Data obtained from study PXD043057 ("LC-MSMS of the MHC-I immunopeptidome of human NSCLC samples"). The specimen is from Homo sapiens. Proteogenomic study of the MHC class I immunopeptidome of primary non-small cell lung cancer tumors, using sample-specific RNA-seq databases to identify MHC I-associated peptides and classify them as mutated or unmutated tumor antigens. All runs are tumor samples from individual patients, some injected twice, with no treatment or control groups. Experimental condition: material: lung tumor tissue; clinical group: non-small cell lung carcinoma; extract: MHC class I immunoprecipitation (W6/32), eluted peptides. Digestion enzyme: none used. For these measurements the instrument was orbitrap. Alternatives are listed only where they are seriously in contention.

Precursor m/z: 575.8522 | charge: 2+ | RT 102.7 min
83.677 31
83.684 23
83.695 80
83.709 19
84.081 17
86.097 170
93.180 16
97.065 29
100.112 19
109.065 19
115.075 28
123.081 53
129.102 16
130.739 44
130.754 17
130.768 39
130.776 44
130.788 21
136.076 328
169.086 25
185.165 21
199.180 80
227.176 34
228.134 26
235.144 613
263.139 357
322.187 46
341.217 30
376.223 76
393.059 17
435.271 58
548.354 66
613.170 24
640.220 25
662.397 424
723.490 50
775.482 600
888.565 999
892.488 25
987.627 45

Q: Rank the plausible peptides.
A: YVILNILRF - almost certain, 99%

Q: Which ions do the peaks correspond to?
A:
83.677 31 n/a
83.684 23 n/a
83.695 80 n/a
83.709 19 n/a
84.081 17 n/a
86.097 170 imm(L/I)
93.180 16 n/a
97.065 29 n/a
100.112 19 n/a
109.065 19 n/a
115.075 28 n/a
123.081 53 n/a
129.102 16 n/a
130.739 44 n/a
130.754 17 n/a
130.768 39 n/a
130.776 44 n/a
130.788 21 n/a
136.076 328 imm(Y)
169.086 25 n/a
185.165 21 n/a
199.180 80 int IL-CO
227.176 34 int IL
228.134 26 int LN
235.144 613 a(2)
263.139 357 b(2)
322.187 46 y(2)
341.217 30 int ILN
376.223 76 b(3)
393.059 17 n/a
435.271 58 y(3)
548.354 66 y(4)
613.170 24 n/a
640.220 25 n/a
662.397 424 y(5)
723.490 50 n/a
775.482 600 y(6)
888.565 999 y(7)
892.488 25 n/a
987.627 45 y(8)

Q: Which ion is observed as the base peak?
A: m/z: 888.565 | Ion: y(7) | Description: the last 7 residues (ILNILRF), charge 1+